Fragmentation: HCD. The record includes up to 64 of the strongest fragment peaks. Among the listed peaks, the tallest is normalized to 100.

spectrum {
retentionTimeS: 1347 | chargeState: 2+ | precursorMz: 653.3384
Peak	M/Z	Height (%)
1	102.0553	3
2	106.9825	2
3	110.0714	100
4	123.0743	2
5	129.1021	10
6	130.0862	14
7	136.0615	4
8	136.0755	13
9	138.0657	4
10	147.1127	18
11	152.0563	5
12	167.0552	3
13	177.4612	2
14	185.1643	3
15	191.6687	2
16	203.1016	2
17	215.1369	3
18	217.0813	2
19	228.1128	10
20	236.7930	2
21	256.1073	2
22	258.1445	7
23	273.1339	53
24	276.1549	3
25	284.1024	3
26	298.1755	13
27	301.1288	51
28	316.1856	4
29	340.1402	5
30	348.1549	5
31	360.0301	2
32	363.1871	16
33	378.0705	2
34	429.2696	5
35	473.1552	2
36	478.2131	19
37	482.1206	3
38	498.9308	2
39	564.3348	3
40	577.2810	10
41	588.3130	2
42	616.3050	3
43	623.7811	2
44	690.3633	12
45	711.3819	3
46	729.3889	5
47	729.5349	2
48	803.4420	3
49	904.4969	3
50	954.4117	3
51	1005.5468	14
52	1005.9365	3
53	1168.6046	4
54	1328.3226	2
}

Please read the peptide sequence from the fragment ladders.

The precursor ion at m/z 653.3384 carries charge 2+, so its neutral mass is 1304.662 Da.

Beginning at water plus a proton (19.018), read the y ions from the C-terminus:
y1 147.1127: +128.0949 = K
y2 276.1549: +129.0422 = E
y3 363.1871: +87.0322 = S
y4 478.2131: +115.0260 = D
y5 577.2810: +99.0679 = V
y6 690.3633: +113.0823 = L/I
y7 803.4420: +113.0787 = L/I
y8 904.4969: +101.0549 = T
y9 1005.5468: +101.0499 = T
y10 1168.6046: +163.0578 = Y
What remains between the final y ion and the whole peptide (MH+)? 137.06 = H

From a start of one proton (1.007), the b ions read from the N-terminal end:
b2 301.1288: +300.1215 = possibly H + Y, or N + W
b(n) 616.3050: +315.1762 = an unread stretch
b(n) 729.3889: +113.0839 = L/I

Assigned peptide HYTTILVDSEK, theoretical mass 1304.661 Da. The mass differences alone cannot distinguish L from I.

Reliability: 99%
Peak annotations:
102.0553 → E immonium
110.0714 → H immonium
129.1021 → y1-H2O
130.0862 → y1-NH3
136.0755 → Y immonium
147.1127 → y1
203.1016 → int TT
215.1369 → int TI
217.0813 → int SE
258.1445 → y2-H2O
273.1339 → a2
276.1549 → y2
298.1755 → int TTI-H2O
301.1288 → b2
316.1856 → int TTI
363.1871 → y3
429.2696 → int TTIL
478.2131 → y4
577.2810 → y5
588.3130 → a5
616.3050 → b5
690.3633 → y6
711.3819 → b6-H2O
729.3889 → b6
803.4420 → y7
904.4969 → y8
1005.5468 → y9
1168.6046 → y10